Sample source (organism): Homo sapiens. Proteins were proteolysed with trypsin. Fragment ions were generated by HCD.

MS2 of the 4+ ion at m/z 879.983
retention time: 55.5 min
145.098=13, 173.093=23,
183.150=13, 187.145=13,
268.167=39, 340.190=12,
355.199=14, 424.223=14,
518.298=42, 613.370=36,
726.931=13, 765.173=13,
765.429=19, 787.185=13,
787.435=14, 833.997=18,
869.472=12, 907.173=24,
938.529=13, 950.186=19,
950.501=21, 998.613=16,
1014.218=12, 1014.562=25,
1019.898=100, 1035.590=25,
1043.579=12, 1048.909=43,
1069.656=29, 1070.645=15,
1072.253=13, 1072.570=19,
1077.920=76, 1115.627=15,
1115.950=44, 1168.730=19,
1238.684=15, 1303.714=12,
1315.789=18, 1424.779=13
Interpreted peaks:
998.613 y8
1069.656 y9
1168.730 y10
1315.789 y11
726.931 y12++
833.997 y14++
1238.684 y22++
1019.898 y27+++
1048.909 y28+++
1077.920 y29+++
173.093 b2
268.167 b3-H2O
355.199 b4-H2O
145.098 a2
340.190 int. PLE
Proposed peptides:
#1 ATISSPLELEGTVSRHGDLTHFVANNLQLKIR | 90%
Modified residues: none
Chemical formula: C154H254N46O48
Matched intensity: 49%
Backbone bonds with an ion: 11 of 31
Protein: BLOC-1-related complex subunit 6 (BORCS6, Q96GS4)
Residues: 195-226
Organism: Homo sapiens
Precursor neutral mass: 3515.903 Da